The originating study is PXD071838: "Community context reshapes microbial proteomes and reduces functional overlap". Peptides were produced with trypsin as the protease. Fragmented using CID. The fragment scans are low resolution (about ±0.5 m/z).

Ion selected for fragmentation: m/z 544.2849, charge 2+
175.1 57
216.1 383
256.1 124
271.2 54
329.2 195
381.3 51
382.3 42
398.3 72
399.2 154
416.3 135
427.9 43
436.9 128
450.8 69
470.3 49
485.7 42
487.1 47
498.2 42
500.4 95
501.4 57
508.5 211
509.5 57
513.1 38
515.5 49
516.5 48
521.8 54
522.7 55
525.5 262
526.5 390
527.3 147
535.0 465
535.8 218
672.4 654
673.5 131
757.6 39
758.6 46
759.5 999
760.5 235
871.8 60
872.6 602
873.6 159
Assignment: TNISPDEIAK (prob. 99%)
Molecular formula: C46H78N12O18
Calculated mass: 1086.5557 Da
Error: -0.4 ppm
Share of listed intensity explained: 64%
Backbone bonds with an ion: 3 of 9
Protein match: Sucrose phosphorylase (SAMN02745229_01878, A0A1M5Z0U6)
Measured neutral mass: 1086.555 Da
Residues the ladder does not order: T1-N2, P5-K10
Fragment annotation: 759.5 y7 | 672.4 y6 | 872.6 y8 | 535.0 precursor-H2O^2 | 216.1 b2 | 760.5 y7 iso1 | 329.2 b3 | 873.6 y8 iso1 | 399.2 b4-NH3 | 416.3 b4 | 673.5 y6 iso1 | 436.9 y8^2 | 398.3 b4-H2O